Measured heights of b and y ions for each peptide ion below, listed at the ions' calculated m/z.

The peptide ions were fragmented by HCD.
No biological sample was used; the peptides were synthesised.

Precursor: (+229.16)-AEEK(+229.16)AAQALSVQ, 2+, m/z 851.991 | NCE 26
147.076|9(y1) 246.145|5(y2) 301.207|2(b1) 333.177|2(y3) 430.250|5(b2) 446.261|2(y4)
517.298|1(y5) 529.816|5(b6++) 559.292|3(b3) 593.845|16(b7++) 629.364|46(b8++) 685.906|88(b9++)
716.394|1(y7) 729.422|100(b10++) 778.956|63(b11++) 916.550|4(b4) 987.588|5(b5) 1058.625|7(b6)
1144.689|3(y9) 1186.683|9(b7) 1257.720|11(b8) 1273.731|3(y10) 1370.804|10(b9) 1402.774|3(y11)
1457.836|6(b10) 1556.905|3(b11)

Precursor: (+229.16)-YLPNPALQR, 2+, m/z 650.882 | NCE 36
175.119|41(y1) 303.178|7(y2) 393.234|92(b1) 398.227|2(y7++) 416.262|4(y3) 487.299|3(y4)
506.318|69(b2) 584.352|20(y5) 603.370|2(b3) 698.394|6(y6) 717.413|79(b4) 795.447|100(y7)
814.466|3(b5) 885.503|22(b6) 908.531|35(y8) 998.587|10(b7)

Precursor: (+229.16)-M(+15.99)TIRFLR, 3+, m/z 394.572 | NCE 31
175.119|44(y1) 352.732|100(y5++) 403.256|22(y6++) 435.271|44(y3) 478.253|11(b2)

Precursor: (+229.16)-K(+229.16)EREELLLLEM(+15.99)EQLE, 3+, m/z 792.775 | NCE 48
148.060|26(y1) 261.145|11(y2) 294.218|4(b1++) 358.739|2(b2++) 436.790|7(b3++) 501.311|10(b4++)
565.832|80(b5++) 587.428|9(b1) 622.374|68(b6++) 678.916|100(b7++) 716.471|6(b2) 735.458|59(b8++)
792.000|16(b9++) 856.522|9(b10++) 1130.657|4(b5) 1243.741|3(b6) 1356.825|5(b7)